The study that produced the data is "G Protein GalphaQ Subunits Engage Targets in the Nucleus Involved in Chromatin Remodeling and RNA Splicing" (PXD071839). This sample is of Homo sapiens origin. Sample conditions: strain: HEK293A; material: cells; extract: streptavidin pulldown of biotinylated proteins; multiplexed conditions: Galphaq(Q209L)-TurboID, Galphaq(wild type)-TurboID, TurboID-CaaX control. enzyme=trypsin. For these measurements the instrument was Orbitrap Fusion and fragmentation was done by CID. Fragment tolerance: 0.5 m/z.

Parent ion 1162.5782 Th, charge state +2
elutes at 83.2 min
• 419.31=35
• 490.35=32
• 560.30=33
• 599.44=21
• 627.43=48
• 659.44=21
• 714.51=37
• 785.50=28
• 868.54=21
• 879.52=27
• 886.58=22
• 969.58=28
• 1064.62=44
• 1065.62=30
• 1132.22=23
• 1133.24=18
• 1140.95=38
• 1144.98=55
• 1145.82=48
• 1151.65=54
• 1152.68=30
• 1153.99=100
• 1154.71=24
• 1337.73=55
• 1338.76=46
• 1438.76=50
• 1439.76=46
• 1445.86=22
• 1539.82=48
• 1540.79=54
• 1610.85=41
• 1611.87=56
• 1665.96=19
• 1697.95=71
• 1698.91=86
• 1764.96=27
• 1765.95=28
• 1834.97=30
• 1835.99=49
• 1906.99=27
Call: (+304.21)-NAHSATTWSGQYVGGAE(+57.02)AR
Estimated confidence: uncertain, 45%
Observed mass: 2323.142 Da
Fragment assignments: 1153.99 -> p-H2O(2+), 1698.91 -> y16 13C, 1697.95 -> y16, 1337.73 -> y12, 1540.79 -> y14 13C, 1151.65 -> y11, 1438.76 -> y13, 627.43 -> b3, 1539.82 -> y14, 1338.76 -> y12 13C, 1439.76 -> y13 13C, 1064.62 -> y10, 1610.85 -> y15, 714.51 -> b4, 419.31 -> b1, 560.30 -> y5, 490.35 -> b2, 1065.62 -> y10 13C, 1834.97 -> y17, 1152.68 -> y11 13C, 1765.95 -> b14 13C, 969.58 -> b7-H2O, 785.50 -> b5, 1764.96 -> b14, 879.52 -> y8, 1445.86 -> b11, 886.58 -> b6, 868.54 -> b6-H2O, 599.44 -> a3, 659.44 -> b10(2+)